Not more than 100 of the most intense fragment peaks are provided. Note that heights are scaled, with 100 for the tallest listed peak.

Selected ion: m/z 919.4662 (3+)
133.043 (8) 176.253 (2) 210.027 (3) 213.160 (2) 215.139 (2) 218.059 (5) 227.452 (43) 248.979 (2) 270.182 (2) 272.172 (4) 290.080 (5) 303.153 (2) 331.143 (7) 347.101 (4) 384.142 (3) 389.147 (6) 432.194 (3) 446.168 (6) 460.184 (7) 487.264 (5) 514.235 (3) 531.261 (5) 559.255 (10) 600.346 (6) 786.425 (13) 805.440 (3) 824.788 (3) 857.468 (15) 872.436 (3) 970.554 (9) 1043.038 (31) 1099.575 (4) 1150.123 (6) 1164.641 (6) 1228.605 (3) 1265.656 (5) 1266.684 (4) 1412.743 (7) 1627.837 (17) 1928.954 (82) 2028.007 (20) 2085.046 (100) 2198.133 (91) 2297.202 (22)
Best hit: LGC[+57.0215]EVLGVSVDSQFTH[+57.0215]LAWINTPR, probability 90%
Theoretical neutral mass: 2755.3752 Da
Mass error: +0.6 ppm
Intensity explained: 86%
Backbone bonds with an ion: 16 of 23
Species: Mus musculus
Observed mass: 2755.377 Da
What each peak is: immonium C(cam) = 133.043, internal VL = 213.160, internal GC[+57.0215] = 218.059, internal VLG = 270.182, y2 = 272.172, internal C[+57.0215]E = 290.080, a3 = 303.153, b3 = 331.143, internal GC[+57.0215]E = 347.101, internal C[+57.0215]EV = 389.147, a4 = 432.194, internal GC[+57.0215]EV = 446.168, b4 = 460.184, y4 = 487.264, a5 = 531.261, b5 = 559.255, y5 = 600.346, y6 = 786.425, y7 = 857.468, y8 = 970.554, y18++ = 1043.038, y19++ = 1099.575, y9 = 1164.641, y10 = 1265.656, y11 = 1412.743, y13 = 1627.837, y16 = 1928.954, y17 = 2028.007, y18 = 2085.046, y19 = 2198.133, y20 = 2297.202

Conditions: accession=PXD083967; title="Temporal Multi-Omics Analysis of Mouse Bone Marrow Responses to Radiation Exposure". The sample material stems from Mus musculus. Protease: trypsin.